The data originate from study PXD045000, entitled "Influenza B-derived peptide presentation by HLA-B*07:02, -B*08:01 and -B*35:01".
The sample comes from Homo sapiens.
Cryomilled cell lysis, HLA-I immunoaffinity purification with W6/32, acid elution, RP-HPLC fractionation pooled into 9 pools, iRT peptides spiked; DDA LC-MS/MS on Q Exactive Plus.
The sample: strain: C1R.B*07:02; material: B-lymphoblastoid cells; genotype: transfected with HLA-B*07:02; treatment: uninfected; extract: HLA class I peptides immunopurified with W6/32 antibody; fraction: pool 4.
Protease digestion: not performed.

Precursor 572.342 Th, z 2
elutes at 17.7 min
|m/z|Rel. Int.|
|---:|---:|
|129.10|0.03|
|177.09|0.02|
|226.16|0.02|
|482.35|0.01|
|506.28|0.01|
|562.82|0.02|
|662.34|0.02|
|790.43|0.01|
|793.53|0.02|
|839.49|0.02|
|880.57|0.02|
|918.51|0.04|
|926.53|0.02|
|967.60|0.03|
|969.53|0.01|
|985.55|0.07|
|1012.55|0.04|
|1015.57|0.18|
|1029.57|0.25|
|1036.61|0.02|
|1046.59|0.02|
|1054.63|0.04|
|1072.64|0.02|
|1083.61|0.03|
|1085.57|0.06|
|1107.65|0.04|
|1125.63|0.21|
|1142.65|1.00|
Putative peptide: KPKKPLTSSSA
Chance of being right: 99%
Molecular formula: C50H90N14O16 | Theoretical neutral mass: 1142.6659 Da | Explained intensity: 10% | Cleavages seen: 7 of 10 | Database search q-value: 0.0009 | Protein: Microtubule-associated protein RP/EB family member 1 (MAPRE1, Q15691) | Location: 148-158 | Observed mass: 1142.669 Da | Order taken from the database: K1-P2, P5-T7
Annotation: 1054.63 -> b10, 967.60 -> b9, 226.16 -> b2, 662.34 -> y7, 1036.61 -> b10-H2O, 880.57 -> b8, 793.53 -> b7, 177.09 -> y2, 790.43 -> y8, 482.35 -> b4